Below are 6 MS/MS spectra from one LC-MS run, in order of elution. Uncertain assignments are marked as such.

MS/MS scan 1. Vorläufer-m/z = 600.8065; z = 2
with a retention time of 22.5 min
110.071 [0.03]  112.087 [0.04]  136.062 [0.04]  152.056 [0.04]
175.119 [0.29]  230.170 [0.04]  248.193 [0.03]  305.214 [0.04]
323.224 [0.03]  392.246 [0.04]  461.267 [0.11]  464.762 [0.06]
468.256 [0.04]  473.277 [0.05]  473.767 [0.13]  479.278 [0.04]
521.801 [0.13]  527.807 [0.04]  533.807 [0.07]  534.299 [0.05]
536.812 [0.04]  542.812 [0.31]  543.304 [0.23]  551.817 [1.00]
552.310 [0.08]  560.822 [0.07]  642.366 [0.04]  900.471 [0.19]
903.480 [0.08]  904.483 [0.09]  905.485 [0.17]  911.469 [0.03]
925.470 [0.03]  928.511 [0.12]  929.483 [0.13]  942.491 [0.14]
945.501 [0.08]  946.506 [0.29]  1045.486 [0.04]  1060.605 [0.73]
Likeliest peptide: [TMTpro]-SS[Phospho]PVRDR (good, 95%)
Calculated mass: 1199.5984 Da; Backbone bonds with an ion: 4 of 6; Observed mass: 1199.598 Da; Order not shown by the fragments: P3-R5
Marked peaks:
110.071 [0.03] [n/a]  112.087 [0.04] [immonium R-NH3]  136.062 [0.04] [n/a]  152.056 [0.04] [n/a]
175.119 [0.29] [y1]  230.170 [0.04] [n/a]  248.193 [0.03] [n/a]  305.214 [0.04] [whole tag]
323.224 [0.03] [n/a]  392.246 [0.04] [b1]  461.267 [0.11] [b2-H3PO4]  464.762 [0.06] [b6-H3PO4 2+]
468.256 [0.04] [PVRD internal]  473.277 [0.05] [n/a]  473.767 [0.13] [n/a]  479.278 [0.04] [n/a]
521.801 [0.13] [n/a]  527.807 [0.04] [n/a]  533.807 [0.07] [n/a]  534.299 [0.05] [n/a]
536.812 [0.04] [n/a]  542.812 [0.31] [n/a]  543.304 [0.23] [n/a]  551.817 [1.00] [parent-H3PO4 2+]
552.310 [0.08] [n/a]  560.822 [0.07] [n/a]  642.366 [0.04] [y5]  900.471 [0.19] [n/a]
903.480 [0.08] [n/a]  904.483 [0.09] [n/a]  905.485 [0.17] [n/a]  911.469 [0.03] [b5]
925.470 [0.03] [n/a]  928.511 [0.12] [b6-H3PO4]  929.483 [0.13] [n/a]  942.491 [0.14] [n/a]
945.501 [0.08] [n/a]  946.506 [0.29] [n/a]  1045.486 [0.04] [n/a]  1060.605 [0.73] [n/a]

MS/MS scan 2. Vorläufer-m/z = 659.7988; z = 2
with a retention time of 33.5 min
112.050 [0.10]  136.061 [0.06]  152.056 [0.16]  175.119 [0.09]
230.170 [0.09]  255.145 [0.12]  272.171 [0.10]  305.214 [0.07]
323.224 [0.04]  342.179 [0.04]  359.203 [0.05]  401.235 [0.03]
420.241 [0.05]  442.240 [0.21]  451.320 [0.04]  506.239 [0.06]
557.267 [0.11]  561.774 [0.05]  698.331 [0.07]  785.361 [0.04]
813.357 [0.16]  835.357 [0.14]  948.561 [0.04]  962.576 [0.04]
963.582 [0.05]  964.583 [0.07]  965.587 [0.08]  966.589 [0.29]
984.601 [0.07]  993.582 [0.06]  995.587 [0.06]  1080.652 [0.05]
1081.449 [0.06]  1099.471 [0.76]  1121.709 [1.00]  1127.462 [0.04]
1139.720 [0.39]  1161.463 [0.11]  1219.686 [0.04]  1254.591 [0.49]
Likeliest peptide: [TMTpro]-DYDDM[Oxidation]SPR (good, 90%)
Calculated mass: 1317.5832 Da; Backbone bonds with an ion: 6 of 7; Observed mass: 1317.583 Da; Order not shown by the fragments: Y2-D3
Marked peaks:
112.050 [0.10] [n/a]  136.061 [0.06] [n/a]  152.056 [0.16] [n/a]  175.119 [0.09] [y1]
230.170 [0.09] [n/a]  255.145 [0.12] [y2-NH3]  272.171 [0.10] [y2]  305.214 [0.07] [whole tag]
323.224 [0.04] [n/a]  342.179 [0.04] [y3-NH3]  359.203 [0.05] [y3]  401.235 [0.03] [n/a]
420.241 [0.05] [b1]  442.240 [0.21] [y4-CH4SO]  451.320 [0.04] [n/a]  506.239 [0.06] [y4]
557.267 [0.11] [y5-CH4SO]  561.774 [0.05] [n/a]  698.331 [0.07] [b3]  785.361 [0.04] [a4]
813.357 [0.16] [b4]  835.357 [0.14] [y7-CH4SO]  948.561 [0.04] [n/a]  962.576 [0.04] [n/a]
963.582 [0.05] [n/a]  964.583 [0.07] [n/a]  965.587 [0.08] [n/a]  966.589 [0.29] [n/a]
984.601 [0.07] [n/a]  993.582 [0.06] [n/a]  995.587 [0.06] [n/a]  1080.652 [0.05] [n/a]
1081.449 [0.06] [n/a]  1099.471 [0.76] [n/a]  1121.709 [1.00] [n/a]  1127.462 [0.04] [n/a]
1139.720 [0.39] [n/a]  1161.463 [0.11] [n/a]  1219.686 [0.04] [n/a]  1254.591 [0.49] [n/a]

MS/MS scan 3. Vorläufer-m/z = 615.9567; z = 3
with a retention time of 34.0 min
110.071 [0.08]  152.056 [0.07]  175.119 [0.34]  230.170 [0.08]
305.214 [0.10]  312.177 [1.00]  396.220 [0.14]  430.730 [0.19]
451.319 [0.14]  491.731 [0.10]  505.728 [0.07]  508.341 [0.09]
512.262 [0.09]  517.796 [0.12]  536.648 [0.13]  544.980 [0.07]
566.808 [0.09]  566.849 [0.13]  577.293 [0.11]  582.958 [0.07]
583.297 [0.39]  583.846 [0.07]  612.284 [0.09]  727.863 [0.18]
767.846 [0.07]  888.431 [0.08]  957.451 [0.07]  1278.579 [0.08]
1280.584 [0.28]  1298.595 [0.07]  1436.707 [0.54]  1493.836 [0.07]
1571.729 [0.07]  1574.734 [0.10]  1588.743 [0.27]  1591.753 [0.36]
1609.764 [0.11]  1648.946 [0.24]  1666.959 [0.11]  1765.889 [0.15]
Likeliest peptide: [TMTpro]-NTRDS[Phospho]YLGQDHR (firm, 99%)
Calculated mass: 1844.8491 Da; Backbone bonds with an ion: 5 of 11; Observed mass: 1844.848 Da; Order not shown by the fragments: N1-D4, Y6-L7, G8-D10
Marked peaks:
110.071 [0.08] [immonium H]  152.056 [0.07] [n/a]  175.119 [0.34] [y1]  230.170 [0.08] [n/a]
305.214 [0.10] [whole tag]  312.177 [1.00] [y2]  396.220 [0.14] [b4 2+]  430.730 [0.19] [b5-H3PO4 2+]
451.319 [0.14] [n/a]  491.731 [0.10] [n/a]  505.728 [0.07] [n/a]  508.341 [0.09] [n/a]
512.262 [0.09] [b6-H3PO4 2+]  517.796 [0.12] [n/a]  536.648 [0.13] [n/a]  544.980 [0.07] [n/a]
566.808 [0.09] [n/a]  566.849 [0.13] [n/a]  577.293 [0.11] [n/a]  582.958 [0.07] [n/a]
583.297 [0.39] [parent-H3PO4 3+]  583.846 [0.07] [n/a]  612.284 [0.09] [y5]  727.863 [0.18] [n/a]
767.846 [0.07] [b10 2+]  888.431 [0.08] [y7]  957.451 [0.07] [y8-H3PO4]  1278.579 [0.08] [n/a]
1280.584 [0.28] [n/a]  1298.595 [0.07] [n/a]  1436.707 [0.54] [b10-H3PO4]  1493.836 [0.07] [n/a]
1571.729 [0.07] [n/a]  1574.734 [0.10] [n/a]  1588.743 [0.27] [n/a]  1591.753 [0.36] [n/a]
1609.764 [0.11] [n/a]  1648.946 [0.24] [n/a]  1666.959 [0.11] [n/a]  1765.889 [0.15] [n/a]

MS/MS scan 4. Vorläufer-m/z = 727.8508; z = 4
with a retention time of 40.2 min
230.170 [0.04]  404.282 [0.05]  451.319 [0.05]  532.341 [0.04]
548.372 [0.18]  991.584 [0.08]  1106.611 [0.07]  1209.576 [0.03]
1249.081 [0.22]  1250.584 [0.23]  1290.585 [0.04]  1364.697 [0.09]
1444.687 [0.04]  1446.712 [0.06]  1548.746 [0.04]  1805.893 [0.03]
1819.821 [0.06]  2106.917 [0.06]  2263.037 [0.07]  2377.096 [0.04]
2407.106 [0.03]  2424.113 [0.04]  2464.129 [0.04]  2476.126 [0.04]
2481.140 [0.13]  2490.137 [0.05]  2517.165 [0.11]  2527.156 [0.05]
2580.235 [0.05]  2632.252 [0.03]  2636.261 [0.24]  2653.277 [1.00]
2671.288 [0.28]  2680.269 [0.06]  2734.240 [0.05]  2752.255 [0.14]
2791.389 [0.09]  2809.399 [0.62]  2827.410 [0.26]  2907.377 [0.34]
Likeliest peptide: [TMTpro]-VQS[Phospho]QEETRSDEEDRASEPK[TMTpro] (tentative, 45%) or [TMTpro]-VQSQEETRS[Phospho]DEEDRASEPK[TMTpro] (speculative, 35%) or [TMTpro]-VQSQEET[Phospho]RSDEEDRASEPK[TMTpro] (speculative, 10%)
Positional isomers that this scan does not fully resolve.
Observed mass: 2907.374 Da
Marked peaks, taking the likeliest candidate:
230.170 [0.04] [n/a]  404.282 [0.05] [b1]  451.319 [0.05] [y1]  532.341 [0.04] [b2]
548.372 [0.18] [y2]  991.584 [0.08] [y6]  1106.611 [0.07] [y7]  1209.576 [0.03] [n/a]
1249.081 [0.22] [n/a]  1250.584 [0.23] [n/a]  1290.585 [0.04] [n/a]  1364.697 [0.09] [y9]
1444.687 [0.04] [n/a]  1446.712 [0.06] [b10-H3PO4]  1548.746 [0.04] [y11-H2O]  1805.893 [0.03] [y13-H2O]
1819.821 [0.06] [b13-H3PO4]  2106.917 [0.06] [n/a]  2263.037 [0.07] [b17-H3PO4]  2377.096 [0.04] [n/a]
2407.106 [0.03] [y18-H3PO4]  2424.113 [0.04] [n/a]  2464.129 [0.04] [n/a]  2476.126 [0.04] [n/a]
2481.140 [0.13] [n/a]  2490.137 [0.05] [n/a]  2517.165 [0.11] [n/a]  2527.156 [0.05] [n/a]
2580.235 [0.05] [n/a]  2632.252 [0.03] [n/a]  2636.261 [0.24] [n/a]  2653.277 [1.00] [n/a]
2671.288 [0.28] [n/a]  2680.269 [0.06] [n/a]  2734.240 [0.05] [n/a]  2752.255 [0.14] [n/a]
2791.389 [0.09] [n/a]  2809.399 [0.62] [n/a]  2827.410 [0.26] [n/a]  2907.377 [0.34] [n/a]

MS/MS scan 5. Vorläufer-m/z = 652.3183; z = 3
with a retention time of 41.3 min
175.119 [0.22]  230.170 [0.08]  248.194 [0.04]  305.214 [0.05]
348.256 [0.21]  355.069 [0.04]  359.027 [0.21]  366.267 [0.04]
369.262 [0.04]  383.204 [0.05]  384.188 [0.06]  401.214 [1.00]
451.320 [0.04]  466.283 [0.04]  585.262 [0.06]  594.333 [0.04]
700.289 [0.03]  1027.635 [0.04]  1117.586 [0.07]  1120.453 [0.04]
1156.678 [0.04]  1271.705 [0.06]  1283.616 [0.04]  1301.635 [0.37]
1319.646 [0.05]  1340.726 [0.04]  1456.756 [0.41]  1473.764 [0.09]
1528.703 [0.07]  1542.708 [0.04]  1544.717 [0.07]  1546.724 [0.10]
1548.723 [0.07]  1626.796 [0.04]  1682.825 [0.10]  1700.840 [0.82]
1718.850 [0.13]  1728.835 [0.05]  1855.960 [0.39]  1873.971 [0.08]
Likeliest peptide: [TMTpro]-K[TMTpro]YQEDS[Phospho]DPER (firm, 99%)
Calculated mass: 1953.9330 Da; Backbone bonds with an ion: 3 of 9; Observed mass: 1953.933 Da; Order not shown by the fragments: Y2-D7, P8-E9
Marked peaks:
175.119 [0.22] [y1]  230.170 [0.08] [n/a]  248.194 [0.04] [n/a]  305.214 [0.05] [whole tag]
348.256 [0.21] [n/a]  355.069 [0.04] [n/a]  359.027 [0.21] [n/a]  366.267 [0.04] [n/a]
369.262 [0.04] [b1 2+]  383.204 [0.05] [y3-H2O]  384.188 [0.06] [y3-NH3]  401.214 [1.00] [y3]
451.320 [0.04] [n/a]  466.283 [0.04] [n/a]  585.262 [0.06] [y5-H3PO4]  594.333 [0.04] [n/a]
700.289 [0.03] [y6-H3PO4]  1027.635 [0.04] [n/a]  1117.586 [0.07] [n/a]  1120.453 [0.04] [y9-H3PO4]
1156.678 [0.04] [n/a]  1271.705 [0.06] [n/a]  1283.616 [0.04] [n/a]  1301.635 [0.37] [n/a]
1319.646 [0.05] [n/a]  1340.726 [0.04] [n/a]  1456.756 [0.41] [b7-H3PO4]  1473.764 [0.09] [n/a]
1528.703 [0.07] [n/a]  1542.708 [0.04] [n/a]  1544.717 [0.07] [n/a]  1546.724 [0.10] [n/a]
1548.723 [0.07] [n/a]  1626.796 [0.04] [n/a]  1682.825 [0.10] [b9-H3PO4]  1700.840 [0.82] [n/a]
1718.850 [0.13] [n/a]  1728.835 [0.05] [n/a]  1855.960 [0.39] [n/a]  1873.971 [0.08] [n/a]

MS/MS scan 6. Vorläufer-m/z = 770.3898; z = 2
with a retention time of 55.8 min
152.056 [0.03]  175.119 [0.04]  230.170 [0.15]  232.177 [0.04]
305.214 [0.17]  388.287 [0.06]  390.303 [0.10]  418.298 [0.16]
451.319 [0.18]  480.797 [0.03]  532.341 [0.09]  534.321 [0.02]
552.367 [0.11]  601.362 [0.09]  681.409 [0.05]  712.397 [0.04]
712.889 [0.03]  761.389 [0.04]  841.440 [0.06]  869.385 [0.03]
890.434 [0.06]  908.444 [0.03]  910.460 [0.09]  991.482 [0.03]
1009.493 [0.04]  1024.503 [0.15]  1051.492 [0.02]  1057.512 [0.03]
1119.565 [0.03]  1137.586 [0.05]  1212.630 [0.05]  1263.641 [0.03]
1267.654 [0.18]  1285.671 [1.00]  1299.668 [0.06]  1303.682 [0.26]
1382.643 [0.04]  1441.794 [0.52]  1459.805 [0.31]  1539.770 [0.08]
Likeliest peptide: [TMTpro]-LNS[Phospho]C[Carbamidomethyl]ETK[TMTpro] (firm, 99%)
Calculated mass: 1538.7661 Da; Backbone bonds with an ion: 6 of 6; Observed mass: 1538.765 Da; Order not shown by the fragments: none
Marked peaks:
152.056 [0.03] [n/a]  175.119 [0.04] [n/a]  230.170 [0.15] [n/a]  232.177 [0.04] [n/a]
305.214 [0.17] [whole tag]  388.287 [0.06] [n/a]  390.303 [0.10] [a1]  418.298 [0.16] [b1]
451.319 [0.18] [y1]  480.797 [0.03] [n/a]  532.341 [0.09] [b2]  534.321 [0.02] [n/a]
552.367 [0.11] [y2]  601.362 [0.09] [b3-H3PO4]  681.409 [0.05] [y3]  712.397 [0.04] [n/a]
712.889 [0.03] [n/a]  761.389 [0.04] [parent-H2O 2+]  841.440 [0.06] [y4]  869.385 [0.03] [n/a]
890.434 [0.06] [b5-H3PO4]  908.444 [0.03] [n/a]  910.460 [0.09] [y5-H3PO4]  991.482 [0.03] [b6-H3PO4]
1009.493 [0.04] [n/a]  1024.503 [0.15] [y6-H3PO4]  1051.492 [0.02] [n/a]  1057.512 [0.03] [n/a]
1119.565 [0.03] [n/a]  1137.586 [0.05] [n/a]  1212.630 [0.05] [n/a]  1263.641 [0.03] [n/a]
1267.654 [0.18] [n/a]  1285.671 [1.00] [n/a]  1299.668 [0.06] [n/a]  1303.682 [0.26] [n/a]
1382.643 [0.04] [n/a]  1441.794 [0.52] [n/a]  1459.805 [0.31] [n/a]  1539.770 [0.08] [parent]

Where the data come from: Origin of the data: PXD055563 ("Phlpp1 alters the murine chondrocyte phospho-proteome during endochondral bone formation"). Species of origin: Mus musculus. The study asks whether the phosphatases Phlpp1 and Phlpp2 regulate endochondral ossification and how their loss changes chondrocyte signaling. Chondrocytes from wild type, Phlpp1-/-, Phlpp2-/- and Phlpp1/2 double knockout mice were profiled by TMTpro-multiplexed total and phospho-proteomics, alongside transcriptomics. Sample details: material: chondrocytes; extract: phosphopeptide enriched (Fe-NTA); fraction: 08. Peptides were generated by digestion with trypsin. Spectra were acquired on Orbitrap Fusion Lumos.